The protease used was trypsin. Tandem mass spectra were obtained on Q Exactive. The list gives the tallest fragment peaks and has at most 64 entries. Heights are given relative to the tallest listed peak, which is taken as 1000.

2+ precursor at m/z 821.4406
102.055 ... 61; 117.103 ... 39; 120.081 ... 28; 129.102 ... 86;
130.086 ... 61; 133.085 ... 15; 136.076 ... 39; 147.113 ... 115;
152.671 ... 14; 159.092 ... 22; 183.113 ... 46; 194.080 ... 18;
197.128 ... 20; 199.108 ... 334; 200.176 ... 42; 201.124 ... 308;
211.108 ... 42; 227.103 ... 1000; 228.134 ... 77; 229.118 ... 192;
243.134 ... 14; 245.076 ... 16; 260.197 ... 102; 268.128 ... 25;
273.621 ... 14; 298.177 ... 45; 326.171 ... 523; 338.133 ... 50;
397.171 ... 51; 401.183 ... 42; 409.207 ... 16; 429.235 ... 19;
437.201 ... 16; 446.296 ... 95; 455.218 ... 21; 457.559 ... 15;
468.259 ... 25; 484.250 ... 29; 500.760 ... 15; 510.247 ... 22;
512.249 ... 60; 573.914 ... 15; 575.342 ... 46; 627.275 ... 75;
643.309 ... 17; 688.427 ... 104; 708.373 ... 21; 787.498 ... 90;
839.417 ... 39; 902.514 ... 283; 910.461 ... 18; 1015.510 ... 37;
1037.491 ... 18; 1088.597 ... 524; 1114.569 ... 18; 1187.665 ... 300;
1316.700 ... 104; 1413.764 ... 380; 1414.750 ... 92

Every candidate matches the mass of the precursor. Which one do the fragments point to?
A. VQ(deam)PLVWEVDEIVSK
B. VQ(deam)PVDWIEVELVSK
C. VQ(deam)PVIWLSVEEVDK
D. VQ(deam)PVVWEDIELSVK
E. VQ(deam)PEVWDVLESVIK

E fits best. In terms of matched b and y ions, the counts are 7 for A, 8 for B, 5 for C, 9 for D and 14 for E.

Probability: 0.98
Labelled peaks:
147.11  y1
260.20  y2
446.30  y4
575.34  y5
688.43  y6
787.50  y7
902.51  y8
1088.60  y9
1187.67  y10
1316.70  y11
1413.76  y12
229.12  b2
326.17  b3
455.22  b4
129.10  y1-H2O
130.09  y1-NH3
211.11  b2-H2O
437.20  b4-H2O
201.12  a2
298.18  a3
199.11  int. Q(deam)P-CO
227.10  int. Q(deam)P
243.13  int. LE
401.18  int. VWD
429.24  int. VLES
512.25  int. PEVW
627.28  int. PEVWD
102.06  immonium E
159.09  immonium W